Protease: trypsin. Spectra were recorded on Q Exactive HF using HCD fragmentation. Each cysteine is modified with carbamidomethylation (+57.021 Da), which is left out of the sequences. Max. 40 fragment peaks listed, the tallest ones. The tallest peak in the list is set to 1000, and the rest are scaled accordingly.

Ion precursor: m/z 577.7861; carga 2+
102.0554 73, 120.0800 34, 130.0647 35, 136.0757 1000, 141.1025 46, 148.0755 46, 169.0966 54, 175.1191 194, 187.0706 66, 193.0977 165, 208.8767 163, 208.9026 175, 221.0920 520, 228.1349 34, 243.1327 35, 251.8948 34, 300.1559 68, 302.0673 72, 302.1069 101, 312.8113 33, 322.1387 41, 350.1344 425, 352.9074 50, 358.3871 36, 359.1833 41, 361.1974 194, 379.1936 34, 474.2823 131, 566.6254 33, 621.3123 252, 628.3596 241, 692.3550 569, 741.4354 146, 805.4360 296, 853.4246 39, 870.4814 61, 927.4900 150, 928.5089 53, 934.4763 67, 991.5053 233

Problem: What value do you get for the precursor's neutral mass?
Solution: The neutral mass is 1153.558 Da, from (m/z − 1.00728) × 2.

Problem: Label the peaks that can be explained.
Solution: y1 175.12 | y2 361.20 | y3 474.28 | y4 621.31 | y5 692.36 | y6 805.44 | y7 934.48 | y8 991.51 | b2 221.09 | b3 350.13 | y5-64 628.36 | y6-64 741.44 | y7-64 870.48 | a2 193.10 | a3 322.14 | internal GE 187.07 | internal EL 243.13 | internal GEL 300.16 | imm E 102.06 | imm Y 136.08

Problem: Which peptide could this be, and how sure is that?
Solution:
* YGELAM[Oxidation]IWR - 99%

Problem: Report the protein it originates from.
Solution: 6-phosphogluconate dehydrogenase, decarboxylating (BSQ49_07235, A0A3Q8CDJ1, Liquorilactobacillus hordei), residues 356 to 364.

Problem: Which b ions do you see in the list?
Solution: b2 and b3.

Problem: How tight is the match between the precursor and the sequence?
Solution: That is an error of -1.2 ppm, since the calculated m/z is 577.7868.